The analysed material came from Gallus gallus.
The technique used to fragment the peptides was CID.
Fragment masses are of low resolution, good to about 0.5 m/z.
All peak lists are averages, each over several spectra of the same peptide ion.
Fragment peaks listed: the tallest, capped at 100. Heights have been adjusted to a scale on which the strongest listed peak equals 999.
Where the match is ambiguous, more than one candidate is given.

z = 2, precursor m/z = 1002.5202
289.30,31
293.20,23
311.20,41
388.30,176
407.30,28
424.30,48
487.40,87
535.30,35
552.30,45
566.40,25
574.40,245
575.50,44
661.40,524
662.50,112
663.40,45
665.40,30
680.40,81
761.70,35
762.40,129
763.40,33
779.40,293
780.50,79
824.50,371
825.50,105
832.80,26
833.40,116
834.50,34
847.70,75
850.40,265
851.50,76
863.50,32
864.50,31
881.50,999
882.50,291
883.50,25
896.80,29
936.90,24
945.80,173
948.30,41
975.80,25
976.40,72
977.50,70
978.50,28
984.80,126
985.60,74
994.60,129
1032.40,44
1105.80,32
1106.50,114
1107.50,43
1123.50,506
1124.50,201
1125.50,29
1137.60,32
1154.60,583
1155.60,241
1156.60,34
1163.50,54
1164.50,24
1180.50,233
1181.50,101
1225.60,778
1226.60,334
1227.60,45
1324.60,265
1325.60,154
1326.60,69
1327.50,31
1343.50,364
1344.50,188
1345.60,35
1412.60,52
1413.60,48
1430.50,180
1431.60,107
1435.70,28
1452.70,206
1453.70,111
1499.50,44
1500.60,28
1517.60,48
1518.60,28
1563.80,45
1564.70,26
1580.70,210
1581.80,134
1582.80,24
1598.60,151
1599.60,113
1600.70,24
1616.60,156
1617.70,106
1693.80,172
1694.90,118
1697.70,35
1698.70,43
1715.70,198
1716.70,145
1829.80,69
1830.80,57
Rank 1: NPVLQQVAC[Carbamidomethyl]LGYSSVVNR (prob. 99%)
PTMs: carbamidomethylation on C9 | Molecular formula: C86H142N26O27S | Calculated monoisotopic mass: 2003.0258 Da | Matched intensity: 89% | Bonds covered: 16 of 17 | Source protein: Vitellogenin-2 (VTG2, P02845) | Residues the ladder does not order: P2-V3
Annotation: 388.30 is y3 | 487.40 is y4 | 574.40 is y5 | 661.40 is y6 | 824.50 is y7 | 881.50 is y8 | 994.60 is y9 | 1154.60 is y10 | 1225.60 is y11 | 1324.60 is y12 | 1452.70 is y13 | 1580.70 is y14 | 1693.80 is y15 | 945.80 is y17++ | 311.20 is b3 | 424.30 is b4 | 552.30 is b5 | 680.40 is b6 | 779.40 is b7 | 850.40 is b8 | 1123.50 is b10 | 1180.50 is b11 | 1343.50 is b12 | 1430.50 is b13 | 1517.60 is b14 | 1616.60 is b15 | 1715.70 is b16 | 1829.80 is b17 | 863.50 is y8-H2O | 976.40 is y9-H2O | 1137.60 is y10-NH3 | 1435.70 is y13-NH3 | 1563.80 is y14-NH3 | 293.20 is b3-H2O | 407.30 is b4-NH3 | 535.30 is b5-NH3 | 762.40 is b7-NH3 | 833.40 is b8-NH3 | 1106.50 is b10-NH3 | 1163.50 is b11-NH3 | 1412.60 is b13-H2O | 1598.60 is b15-H2O | 1697.70 is b16-H2O | 1698.70 is b16-NH3 | 575.50 is y5 isotope | 662.50 is y6 isotope | 763.40 is b7-NH3 isotope | 780.50 is b7 isotope | 825.50 is y7 isotope | 834.50 is b8-NH3 isotope | 851.50 is b8 isotope | 882.50 is y8 isotope | 1107.50 is b10-NH3 isotope | 1124.50 is b10 isotope | 1155.60 is y10 isotope | 1164.50 is b11-NH3 isotope | 1181.50 is b11 isotope | 1226.60 is y11 isotope | 1344.50 is b12 isotope | 1431.60 is b13 isotope | 1453.70 is y13 isotope | 1518.60 is b14 isotope | 1564.70 is y14-NH3 isotope | 1581.80 is y14 isotope | 1599.60 is b15-H2O isotope | 1617.70 is b15 isotope | 1694.90 is y15 isotope | 1716.70 is b16 isotope | 1830.80 is b17 isotope